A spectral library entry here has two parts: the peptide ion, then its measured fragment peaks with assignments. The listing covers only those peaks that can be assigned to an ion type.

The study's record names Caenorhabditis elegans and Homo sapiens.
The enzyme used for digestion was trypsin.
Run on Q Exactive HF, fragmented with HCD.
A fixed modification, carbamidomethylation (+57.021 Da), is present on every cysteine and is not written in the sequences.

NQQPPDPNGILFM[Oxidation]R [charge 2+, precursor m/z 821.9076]
120.081 13 immonium F
175.119 22 y1
212.103 10 int(PN)
213.087 16 int(PD)
226.082 46 b2-NH3
243.109 100 b2
310.140 26 int(PPD)
354.140 21 b3-NH3
371.167 47 b3
469.225 8 y3
482.259 12 y8 2+
582.309 10 y4
604.826 79 y11-CH4SO 2+
636.825 81 y11 2+
899.512 97 y8-CH4SO
963.511 57 y8
1014.537 8 y9-CH4SO
1111.591 19 y10-CH4SO
1175.588 13 y10
1208.643 64 y11-CH4SO
1272.641 33 y11
Est. probability: 0.99